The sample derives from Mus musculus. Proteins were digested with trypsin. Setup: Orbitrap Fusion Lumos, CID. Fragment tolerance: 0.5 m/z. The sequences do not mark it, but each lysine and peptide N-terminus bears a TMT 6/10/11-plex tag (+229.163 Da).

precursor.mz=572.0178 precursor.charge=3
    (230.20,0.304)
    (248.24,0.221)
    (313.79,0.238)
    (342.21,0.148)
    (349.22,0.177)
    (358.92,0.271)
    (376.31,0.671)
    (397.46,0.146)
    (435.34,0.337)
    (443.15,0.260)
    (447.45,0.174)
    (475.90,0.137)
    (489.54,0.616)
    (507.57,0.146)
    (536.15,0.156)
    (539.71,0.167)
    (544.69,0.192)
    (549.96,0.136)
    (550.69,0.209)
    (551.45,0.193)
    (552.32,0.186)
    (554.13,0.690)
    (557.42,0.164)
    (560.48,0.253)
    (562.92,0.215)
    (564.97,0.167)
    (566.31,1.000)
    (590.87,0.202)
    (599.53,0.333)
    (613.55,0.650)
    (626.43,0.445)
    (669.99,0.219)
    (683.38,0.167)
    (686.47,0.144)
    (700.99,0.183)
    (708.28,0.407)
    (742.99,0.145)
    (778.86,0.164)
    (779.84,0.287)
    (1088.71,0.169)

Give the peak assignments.
y_3++ or b_4++ at 313.79 | y_4++ at 342.21 | y_1 at 376.31 | y_2 at 489.54 | b_7-H2O++ at 507.57 | y_7++ or b_8++ at 544.69 | parent-H2O+++ at 566.31 | b_9++ at 613.55 | y_3 or b_4 at 626.43 | b_10++ at 669.99 | y_4 at 683.38 | y_10++ at 686.47 | y_7 or b_8 at 1088.71

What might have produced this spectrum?
1) LVALYNQGHIK (0.99)

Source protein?
Synaptic vesicle membrane protein VAT-1 homolog (Vat1, Q62465), residues 358 to 368.